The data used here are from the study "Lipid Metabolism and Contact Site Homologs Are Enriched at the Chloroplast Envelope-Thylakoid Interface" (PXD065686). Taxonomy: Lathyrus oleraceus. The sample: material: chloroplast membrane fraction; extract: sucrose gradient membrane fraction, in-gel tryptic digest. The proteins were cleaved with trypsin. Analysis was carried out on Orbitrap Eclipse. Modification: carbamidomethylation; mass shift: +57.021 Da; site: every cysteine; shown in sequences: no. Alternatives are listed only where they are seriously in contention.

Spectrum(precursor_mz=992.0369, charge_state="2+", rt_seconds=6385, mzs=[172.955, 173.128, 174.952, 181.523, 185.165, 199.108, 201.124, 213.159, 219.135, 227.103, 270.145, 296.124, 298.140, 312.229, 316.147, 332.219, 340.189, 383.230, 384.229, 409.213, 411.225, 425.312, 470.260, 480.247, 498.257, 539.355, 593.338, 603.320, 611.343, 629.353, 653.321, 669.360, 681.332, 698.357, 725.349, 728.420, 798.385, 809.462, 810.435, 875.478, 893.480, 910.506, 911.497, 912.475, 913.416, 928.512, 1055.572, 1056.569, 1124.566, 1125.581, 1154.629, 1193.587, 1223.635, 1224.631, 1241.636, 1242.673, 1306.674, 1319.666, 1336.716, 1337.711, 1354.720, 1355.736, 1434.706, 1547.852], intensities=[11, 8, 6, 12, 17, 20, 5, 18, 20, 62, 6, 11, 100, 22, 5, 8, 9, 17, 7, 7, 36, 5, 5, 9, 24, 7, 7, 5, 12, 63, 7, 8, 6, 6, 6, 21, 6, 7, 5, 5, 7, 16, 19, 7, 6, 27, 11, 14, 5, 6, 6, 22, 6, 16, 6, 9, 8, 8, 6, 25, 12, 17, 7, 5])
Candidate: VIVLNGSSGTPESLPEALSI
Confidence in the match: 0.90
Also possible: none close
Modifications: none; Molecular formula: C87H147N21O31; Theoretical neutral mass: 1982.0572 Da; Precursor mass error: +1.0 ppm; Bond coverage: 9 of 19; Observed mass: 1982.059 Da; Order not shown by the fragments: V1-I2, G6-T10, P11-S13, P15-A17, S19-I20
Peak identities:
- a2, 185.165
- y2-18, 201.124
- b2, 213.159
- y2, 219.135
- internal PEA, 298.140
- b3, 312.229
- y3, 332.219
- internal LPE, 340.189
- internal LPEA, 411.225
- b4, 425.312
- internal PEALS, 498.257
- b5, 539.355
- y6-18, 611.343
- y6, 629.353
- b9-18, 809.462
- b9-17, 810.435
- b10-18, 910.506
- b10-17, 911.497
- b10, 928.512
- y10, 1055.572
- y10 M+1, 1056.569
- b13-18, 1223.635
- b13, 1241.636
- b14-18, 1336.716
- b14-17, 1337.711
- b14, 1354.720